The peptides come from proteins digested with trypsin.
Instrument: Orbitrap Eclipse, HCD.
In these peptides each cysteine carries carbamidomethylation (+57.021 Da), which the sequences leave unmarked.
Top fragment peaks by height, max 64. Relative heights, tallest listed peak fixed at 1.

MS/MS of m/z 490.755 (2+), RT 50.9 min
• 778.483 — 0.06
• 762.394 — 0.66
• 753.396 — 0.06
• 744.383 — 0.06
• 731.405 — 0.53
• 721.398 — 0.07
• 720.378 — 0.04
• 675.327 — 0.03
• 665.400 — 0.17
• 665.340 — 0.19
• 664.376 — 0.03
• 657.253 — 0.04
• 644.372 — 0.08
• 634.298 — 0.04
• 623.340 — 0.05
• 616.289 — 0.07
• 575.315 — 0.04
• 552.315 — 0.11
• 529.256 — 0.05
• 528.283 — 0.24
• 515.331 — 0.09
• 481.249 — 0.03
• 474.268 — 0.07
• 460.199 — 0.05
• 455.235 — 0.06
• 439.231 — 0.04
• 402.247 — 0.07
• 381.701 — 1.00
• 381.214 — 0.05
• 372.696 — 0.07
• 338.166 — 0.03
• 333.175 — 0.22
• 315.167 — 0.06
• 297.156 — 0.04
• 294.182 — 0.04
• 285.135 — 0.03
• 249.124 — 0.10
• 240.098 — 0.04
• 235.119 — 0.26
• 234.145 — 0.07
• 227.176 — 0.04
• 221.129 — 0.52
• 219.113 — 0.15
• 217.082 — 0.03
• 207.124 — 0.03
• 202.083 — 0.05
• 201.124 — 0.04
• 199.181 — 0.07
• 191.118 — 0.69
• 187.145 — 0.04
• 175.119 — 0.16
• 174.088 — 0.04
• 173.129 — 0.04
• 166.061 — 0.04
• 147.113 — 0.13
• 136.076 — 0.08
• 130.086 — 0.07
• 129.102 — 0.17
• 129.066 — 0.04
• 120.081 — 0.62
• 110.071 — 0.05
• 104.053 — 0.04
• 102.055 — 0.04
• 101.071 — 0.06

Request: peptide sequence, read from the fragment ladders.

Precursor (2+) at m/z 490.755: neutral mass 979.495 Da.

Series: y; read from: C-terminus; start: water plus a proton (19.018):
y1 147.113: +128.095 = K
y2 234.145: +87.032 = S
y3 381.214: +147.069 = F
y4 528.283: +147.069 = F
y5 665.340: +137.057 = H
y6 762.394: +97.054 = P
Subtracting the last y ion from MH+: 218.11 = maybe A + F; order not shown

Reading, N- to C-terminus: <gap 218.11>PHFFSK (unresolved stretches are given as masses).

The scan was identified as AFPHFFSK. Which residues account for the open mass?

218.11 = AF (calculated 218.106)
The peptide's calculated mass is 979.492 Da.

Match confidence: confident, 99%
Peak identities: immonium H (110.07); immonium F (120.08); y1-H2O (129.10); y1-NH3 (130.09); y1 (147.11); a2 (191.12); int. PH-CO (207.12); b2 (219.11); y2 (234.15); int. PH (235.12); int. HF (285.14); y5^2 (333.18); y6-H2O^2 (372.70); y3 (381.21); y6^2 (381.70); y7^2 (455.24); y4 (528.28); int. FPHF (529.26); int. PHFFS (616.29); y5 (665.34); y6-H2O (744.38); y6 (762.39)